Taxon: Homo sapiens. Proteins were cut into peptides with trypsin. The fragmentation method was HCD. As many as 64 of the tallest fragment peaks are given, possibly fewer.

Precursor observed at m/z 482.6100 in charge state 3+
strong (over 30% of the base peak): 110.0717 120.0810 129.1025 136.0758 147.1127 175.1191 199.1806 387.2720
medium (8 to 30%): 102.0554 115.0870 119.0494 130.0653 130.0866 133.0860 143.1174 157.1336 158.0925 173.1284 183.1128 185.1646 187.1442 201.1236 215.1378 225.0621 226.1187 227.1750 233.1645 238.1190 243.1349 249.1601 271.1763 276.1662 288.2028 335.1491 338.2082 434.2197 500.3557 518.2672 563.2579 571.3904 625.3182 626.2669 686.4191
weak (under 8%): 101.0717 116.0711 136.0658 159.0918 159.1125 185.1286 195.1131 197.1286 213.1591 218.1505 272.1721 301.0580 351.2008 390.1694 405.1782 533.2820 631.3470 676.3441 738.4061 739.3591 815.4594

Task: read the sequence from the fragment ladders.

From precursor m/z 482.6100 and charge 3+, the neutral mass comes to 1444.808 Da.

y series (read from the C-terminus; start 19.018, water plus a proton):
y1 175.1191: +156.1013 = R
y2 288.2028: +113.0837 = L/I
y3 387.2720: +99.0692 = V
y4 500.3557: +113.0837 = L/I
y5 571.3904: +71.0347 = A
y6 686.4191: +115.0287 = D
y7 815.4594: +129.0403 = E
Between the last y ion and the whole peptide (MH+): 630.36 = an open gap

b ladder, starting at 1.007 for a proton, read from the N-terminus:
b(n) 405.1782: +404.1709 = an open gap
b(n) 518.2672: +113.0890 = L/I
b(n) 631.3470: +113.0798 = L/I

Putting the steps together: {404.1709}LLEDALVLR. This is not a full sequence. Any L could be I.

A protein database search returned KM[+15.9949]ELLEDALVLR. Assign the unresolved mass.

404.1709 = KM[+15.9949]E (calculated 404.173)
Whole peptide: calculated 1444.796 Da, measured 1444.808.

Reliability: 0.90
Matched peaks:
imm. E	102.0554
y1-NH3	158.0925
y1	175.1191
y2-NH3	271.1763
y2	288.2028
y3	387.2720
int M[+15.9949]EL	390.1694
b3	405.1782
y4	500.3557
b4	518.2672
y5	571.3904
b5	631.3470
y6	686.4191
y7	815.4594